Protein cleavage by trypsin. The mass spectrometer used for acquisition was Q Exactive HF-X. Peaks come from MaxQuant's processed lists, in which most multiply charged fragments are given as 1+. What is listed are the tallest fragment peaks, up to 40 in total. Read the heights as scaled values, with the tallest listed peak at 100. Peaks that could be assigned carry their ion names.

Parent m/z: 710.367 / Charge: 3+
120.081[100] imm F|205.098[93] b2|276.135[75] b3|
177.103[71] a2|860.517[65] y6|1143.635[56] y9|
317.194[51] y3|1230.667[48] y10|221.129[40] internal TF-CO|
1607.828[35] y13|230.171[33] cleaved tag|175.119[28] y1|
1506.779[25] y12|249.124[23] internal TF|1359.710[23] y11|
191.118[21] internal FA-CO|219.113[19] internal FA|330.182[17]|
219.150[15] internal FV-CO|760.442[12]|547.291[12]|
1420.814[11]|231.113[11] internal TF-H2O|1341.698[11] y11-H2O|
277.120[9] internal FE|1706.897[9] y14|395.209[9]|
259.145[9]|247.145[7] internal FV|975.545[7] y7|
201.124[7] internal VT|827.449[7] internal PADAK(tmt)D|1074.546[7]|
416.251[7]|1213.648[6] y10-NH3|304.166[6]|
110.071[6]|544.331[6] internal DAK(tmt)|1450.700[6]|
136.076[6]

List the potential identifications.
1) GFAFVTFESPADAK(tmt)DAAR - confident, 99%

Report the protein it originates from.
RNA-binding motif protein, X chromosome (RBMX, P38159), residues 50 to 67; the same sequence is also encoded elsewhere (other genes: 1).

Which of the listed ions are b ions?
b2 and b3.

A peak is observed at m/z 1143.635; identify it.
m/z 1143.635, ion y9, the last 9 residues (PADAKDAAR), charge 1+.